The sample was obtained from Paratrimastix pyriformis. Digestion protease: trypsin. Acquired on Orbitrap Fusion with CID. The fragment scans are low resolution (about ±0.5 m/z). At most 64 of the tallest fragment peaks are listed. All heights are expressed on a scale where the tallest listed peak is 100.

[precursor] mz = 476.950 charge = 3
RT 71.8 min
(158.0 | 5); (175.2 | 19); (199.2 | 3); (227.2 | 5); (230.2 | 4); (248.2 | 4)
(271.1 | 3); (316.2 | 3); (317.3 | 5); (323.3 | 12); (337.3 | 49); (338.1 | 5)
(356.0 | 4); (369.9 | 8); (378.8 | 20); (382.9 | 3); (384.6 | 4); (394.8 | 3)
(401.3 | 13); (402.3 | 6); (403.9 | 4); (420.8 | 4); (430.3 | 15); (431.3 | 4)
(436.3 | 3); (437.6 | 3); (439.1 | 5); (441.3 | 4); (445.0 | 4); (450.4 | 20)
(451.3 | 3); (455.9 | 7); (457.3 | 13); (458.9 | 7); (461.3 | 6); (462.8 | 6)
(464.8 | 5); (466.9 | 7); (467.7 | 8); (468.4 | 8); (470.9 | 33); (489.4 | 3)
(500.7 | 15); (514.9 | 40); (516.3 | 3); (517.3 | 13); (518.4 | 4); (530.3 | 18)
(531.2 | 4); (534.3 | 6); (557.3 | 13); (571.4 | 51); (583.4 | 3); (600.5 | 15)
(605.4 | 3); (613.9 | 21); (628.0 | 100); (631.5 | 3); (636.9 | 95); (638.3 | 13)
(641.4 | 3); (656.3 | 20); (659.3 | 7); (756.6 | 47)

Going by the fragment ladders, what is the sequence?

The precursor ion at m/z 476.950 carries charge 3+, so its neutral mass is 1427.828 Da.

y series, C-terminal end first, starting from the mass of water plus a proton (19.018):
y1 175.2: +156.2 = R
y3 401.3: +226.1 = possibly E + P, or L/I + L/I (order not shown)
y4 530.3: +129.0 = E
y5 659.3: +129.0 = E
y6 756.6: +97.3 = P
Last y ion to MH+: 672.2 = a gap of unknown composition

b series | from N-terminus | start H+ (1.007):
b1 317.3: +316.3 = S with the terminal +229.16
b2 430.3: +113.0 = L/I
b3 517.3: +87.0 = S

The complement of y 756.6 lies 155.9 from b 517.3: R

From these steps alone: [TMT6plex]-SLSRPEE[226.1]R. I and L are not distinguished.

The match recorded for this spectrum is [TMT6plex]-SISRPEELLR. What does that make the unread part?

LL accounts for the 226.1 gap (calc. 226.168).
The peptide's calculated mass is 1427.830 Da.

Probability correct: 99%
Peaks accounted for: 175.2 y1, 317.3 b1, 337.3 b4(2+), 378.8 y6(2+), 401.3 y3, 430.3 b2, 431.3 b2+i, 450.4 b6(2+), 470.9 prec-H2O(3+), 489.4 a3, 500.7 y8(2+), 514.9 b7(2+), 517.3 b3, 518.4 b3+i, 530.3 y4, 531.2 y4+i, 557.3 y9(2+), 571.4 b8(2+), 628.0 b9(2+), 656.3 b4-NH3, 659.3 y5, 756.6 y6